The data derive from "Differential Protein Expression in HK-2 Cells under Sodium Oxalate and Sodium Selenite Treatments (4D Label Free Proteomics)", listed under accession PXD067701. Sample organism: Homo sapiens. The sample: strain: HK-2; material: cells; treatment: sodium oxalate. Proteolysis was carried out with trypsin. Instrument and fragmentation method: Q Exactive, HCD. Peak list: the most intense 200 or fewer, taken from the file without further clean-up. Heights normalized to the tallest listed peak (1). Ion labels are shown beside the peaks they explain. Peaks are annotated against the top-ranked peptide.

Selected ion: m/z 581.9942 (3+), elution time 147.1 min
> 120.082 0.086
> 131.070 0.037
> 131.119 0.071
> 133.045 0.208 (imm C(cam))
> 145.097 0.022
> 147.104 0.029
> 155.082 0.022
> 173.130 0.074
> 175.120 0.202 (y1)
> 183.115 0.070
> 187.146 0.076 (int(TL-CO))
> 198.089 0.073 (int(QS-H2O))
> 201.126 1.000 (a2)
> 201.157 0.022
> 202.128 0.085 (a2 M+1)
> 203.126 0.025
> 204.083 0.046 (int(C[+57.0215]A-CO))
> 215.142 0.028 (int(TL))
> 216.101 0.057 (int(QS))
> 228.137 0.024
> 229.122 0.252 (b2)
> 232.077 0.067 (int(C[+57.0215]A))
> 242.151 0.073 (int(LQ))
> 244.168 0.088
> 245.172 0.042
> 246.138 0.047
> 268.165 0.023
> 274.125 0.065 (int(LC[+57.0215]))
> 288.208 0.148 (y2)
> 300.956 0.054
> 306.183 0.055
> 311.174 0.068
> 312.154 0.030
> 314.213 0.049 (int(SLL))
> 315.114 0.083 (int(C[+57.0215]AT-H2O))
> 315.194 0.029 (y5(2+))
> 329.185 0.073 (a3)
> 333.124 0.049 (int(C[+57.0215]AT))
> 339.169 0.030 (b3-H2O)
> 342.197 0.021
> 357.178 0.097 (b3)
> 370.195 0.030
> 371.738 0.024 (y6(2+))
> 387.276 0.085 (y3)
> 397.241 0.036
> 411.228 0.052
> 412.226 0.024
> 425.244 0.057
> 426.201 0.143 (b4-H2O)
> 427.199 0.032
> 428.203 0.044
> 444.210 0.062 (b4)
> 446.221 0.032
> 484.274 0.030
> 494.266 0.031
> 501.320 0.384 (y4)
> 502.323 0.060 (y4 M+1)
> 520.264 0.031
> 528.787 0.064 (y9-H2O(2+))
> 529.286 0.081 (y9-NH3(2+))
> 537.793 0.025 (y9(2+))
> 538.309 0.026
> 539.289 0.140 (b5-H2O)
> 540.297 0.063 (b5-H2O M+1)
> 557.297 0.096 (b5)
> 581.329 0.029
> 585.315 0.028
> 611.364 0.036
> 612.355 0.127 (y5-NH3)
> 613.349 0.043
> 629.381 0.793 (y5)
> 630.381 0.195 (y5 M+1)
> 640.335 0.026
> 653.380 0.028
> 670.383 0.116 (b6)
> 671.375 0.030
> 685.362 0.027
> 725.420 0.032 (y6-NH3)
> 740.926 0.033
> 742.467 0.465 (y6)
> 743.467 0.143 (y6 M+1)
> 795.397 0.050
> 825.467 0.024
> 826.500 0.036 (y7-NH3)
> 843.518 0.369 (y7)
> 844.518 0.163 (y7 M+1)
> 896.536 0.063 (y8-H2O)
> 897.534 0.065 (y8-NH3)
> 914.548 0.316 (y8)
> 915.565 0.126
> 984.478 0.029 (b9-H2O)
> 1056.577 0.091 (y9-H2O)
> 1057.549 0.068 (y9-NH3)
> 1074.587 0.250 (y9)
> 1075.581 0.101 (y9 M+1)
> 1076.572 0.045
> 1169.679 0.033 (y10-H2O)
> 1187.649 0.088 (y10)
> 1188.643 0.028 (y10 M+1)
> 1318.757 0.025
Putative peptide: DLQSLLC[+57.0215]ATLQNVLR (99%)
Formula: C74H130N22O24S | Mass error: +14.8 ppm | Share of listed intensity explained: 80% | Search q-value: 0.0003 | Protein match: Importin subunit beta-1 (KPNB1, Q14974) | Residues: 579-593 | Taxon: Homo sapiens | Precursor neutral mass: 1742.961 Da | Order taken from the database: D1-L2